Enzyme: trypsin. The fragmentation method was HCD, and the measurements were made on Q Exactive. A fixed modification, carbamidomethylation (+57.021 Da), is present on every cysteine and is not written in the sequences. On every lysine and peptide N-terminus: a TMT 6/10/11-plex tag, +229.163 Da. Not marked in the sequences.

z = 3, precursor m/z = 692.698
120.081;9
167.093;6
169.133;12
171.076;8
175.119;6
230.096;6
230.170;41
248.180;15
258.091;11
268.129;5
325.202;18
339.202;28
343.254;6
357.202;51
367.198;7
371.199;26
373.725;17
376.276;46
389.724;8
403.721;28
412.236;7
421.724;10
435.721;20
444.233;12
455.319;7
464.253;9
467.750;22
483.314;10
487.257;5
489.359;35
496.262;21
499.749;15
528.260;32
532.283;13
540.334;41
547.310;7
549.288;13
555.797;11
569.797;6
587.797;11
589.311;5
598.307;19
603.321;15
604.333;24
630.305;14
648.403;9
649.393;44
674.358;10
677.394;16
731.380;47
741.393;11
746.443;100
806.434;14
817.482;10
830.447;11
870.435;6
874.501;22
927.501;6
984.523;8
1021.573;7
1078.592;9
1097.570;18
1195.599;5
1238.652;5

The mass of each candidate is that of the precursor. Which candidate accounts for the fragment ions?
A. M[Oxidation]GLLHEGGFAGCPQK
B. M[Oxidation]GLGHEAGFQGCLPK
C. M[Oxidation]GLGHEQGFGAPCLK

C, which is M[Oxidation]GLGHEQGFGAPCLK. Matched b and y ion counts: 2 for A, 11 for B and 19 for C.

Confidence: 99%
Peak annotations: 376.276 = y1 | 489.359 = y2 | 649.393 = y3 | 325.202 = y3 2+ | 746.443 = y4 | 373.725 = y4 2+ | 817.482 = y5 | 874.501 = y6 | 1021.573 = y7 | 1078.592 = y8 | 547.310 = b3 | 604.333 = b4 | 741.393 = b5 | 371.199 = b5 2+ | 870.435 = b6 | 435.721 = b6 2+ | 499.749 = b7 2+ | 528.260 = b8 2+ | 630.305 = b10 2+ | 483.314 = b3-CH4SO | 540.334 = b4-CH4SO | 677.394 = b5-CH4SO | 806.434 = b6-CH4SO | 1195.599 = b10-CH4SO | 230.096 = internal PC-CO | 258.091 = internal PC | 120.081 = Imm-F | 230.170 = tag ion